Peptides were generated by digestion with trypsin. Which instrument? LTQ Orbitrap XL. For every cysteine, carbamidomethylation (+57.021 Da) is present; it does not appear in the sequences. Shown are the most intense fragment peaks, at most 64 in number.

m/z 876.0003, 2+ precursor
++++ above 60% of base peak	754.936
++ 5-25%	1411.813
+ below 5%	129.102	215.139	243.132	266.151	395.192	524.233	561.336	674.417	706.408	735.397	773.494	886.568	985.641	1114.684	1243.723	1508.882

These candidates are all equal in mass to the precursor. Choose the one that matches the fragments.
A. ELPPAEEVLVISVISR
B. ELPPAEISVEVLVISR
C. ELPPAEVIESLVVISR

ELPPAEEVLVISVISR, choice A.

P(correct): 99%
Fragment annotation:
561.34	y5
674.42	y6
773.49	y7
886.57	y8
985.64	y9
1114.68	y10
1243.72	y11
1411.81	y13
706.41	y13²⁺
1508.88	y14
754.94	y14²⁺
243.13	b2
215.14	a2
266.15	int(PPA)
395.19	int(PPAE)
524.23	int(PPAEE)